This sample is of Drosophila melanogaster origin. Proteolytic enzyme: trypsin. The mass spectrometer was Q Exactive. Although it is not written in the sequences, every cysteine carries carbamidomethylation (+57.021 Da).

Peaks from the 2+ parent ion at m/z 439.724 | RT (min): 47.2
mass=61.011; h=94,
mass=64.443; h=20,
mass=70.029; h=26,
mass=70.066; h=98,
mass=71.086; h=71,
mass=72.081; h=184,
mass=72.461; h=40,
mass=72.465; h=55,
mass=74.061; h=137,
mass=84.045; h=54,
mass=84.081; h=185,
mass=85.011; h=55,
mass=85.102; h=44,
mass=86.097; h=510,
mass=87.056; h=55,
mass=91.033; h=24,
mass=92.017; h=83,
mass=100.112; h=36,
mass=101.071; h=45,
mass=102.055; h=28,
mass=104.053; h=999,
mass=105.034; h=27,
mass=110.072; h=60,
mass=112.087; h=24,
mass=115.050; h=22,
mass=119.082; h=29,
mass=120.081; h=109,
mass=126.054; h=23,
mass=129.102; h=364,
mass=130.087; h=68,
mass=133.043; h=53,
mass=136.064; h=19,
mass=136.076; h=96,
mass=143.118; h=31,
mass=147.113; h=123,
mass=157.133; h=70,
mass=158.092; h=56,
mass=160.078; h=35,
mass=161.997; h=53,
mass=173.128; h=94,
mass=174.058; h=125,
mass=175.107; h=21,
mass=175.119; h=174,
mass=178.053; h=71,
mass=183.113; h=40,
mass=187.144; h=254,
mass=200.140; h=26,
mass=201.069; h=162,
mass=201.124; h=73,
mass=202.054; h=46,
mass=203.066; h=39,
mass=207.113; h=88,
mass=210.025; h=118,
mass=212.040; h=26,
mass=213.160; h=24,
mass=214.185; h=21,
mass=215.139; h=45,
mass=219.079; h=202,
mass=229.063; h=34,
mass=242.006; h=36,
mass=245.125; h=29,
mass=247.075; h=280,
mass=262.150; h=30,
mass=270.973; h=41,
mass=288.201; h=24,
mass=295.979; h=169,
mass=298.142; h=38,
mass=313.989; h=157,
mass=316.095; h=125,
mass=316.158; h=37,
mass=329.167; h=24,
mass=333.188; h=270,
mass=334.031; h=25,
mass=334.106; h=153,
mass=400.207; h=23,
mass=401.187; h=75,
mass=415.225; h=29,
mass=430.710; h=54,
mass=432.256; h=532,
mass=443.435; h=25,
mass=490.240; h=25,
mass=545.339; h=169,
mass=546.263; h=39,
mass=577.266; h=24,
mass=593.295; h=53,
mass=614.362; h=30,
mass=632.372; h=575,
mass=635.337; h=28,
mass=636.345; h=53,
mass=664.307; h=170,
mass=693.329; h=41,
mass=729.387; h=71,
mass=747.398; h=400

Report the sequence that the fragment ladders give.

In neutral form, the 2+ precursor at m/z 439.724 has a mass of 877.433 Da.

y series, read from the C-terminus, starting from water plus a proton (19.018):
y1 175.119: +156.101 = R
y2 262.150: +87.031 = S
y3 333.188: +71.038 = A
y4 432.256: +99.068 = V
y5 545.339: +113.083 = L/I
y6 632.372: +87.033 = S
y7 747.398: +115.026 = D
Interval from the last y ion to the full peptide (MH+): 131.04 = M

b series, read from the N-terminus, beginning at a proton (1.007):
b2 247.075: +246.068 = possibly D + M (order not shown)
b3 334.106: +87.031 = S
b5 546.263: +212.157 = possibly L/I + V (order not shown)
Gap from the last b ion to MH+ - H2O: 314.17 = possibly K + W (order not shown)

The peptide assignment is MDSLVASR, for which the calculated mass is 877.433 Da. The masses do not tell L from I, so that choice is not read from the ladders.

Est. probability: 99%
Annotation: 175.119 y1, 262.150 y2, 333.188 y3, 432.256 y4, 545.339 y5, 632.372 y6, 747.398 y7, 247.075 b2, 334.106 b3, 546.263 b5, 158.092 y1-NH3, 245.125 y2-NH3, 316.158 y3-NH3, 415.225 y4-NH3, 614.362 y6-H2O, 729.387 y7-H2O, 229.063 b2-H2O, 316.095 b3-H2O, 219.079 a2, 173.128 internal-SL-CO, 183.113 internal-SL-H2O, 201.124 internal-SL, 203.066 internal-DS, 213.160 internal-LV, 72.081 immonium V, 86.097 immonium L/I, 104.053 immonium M, 112.087 immonium R-NH3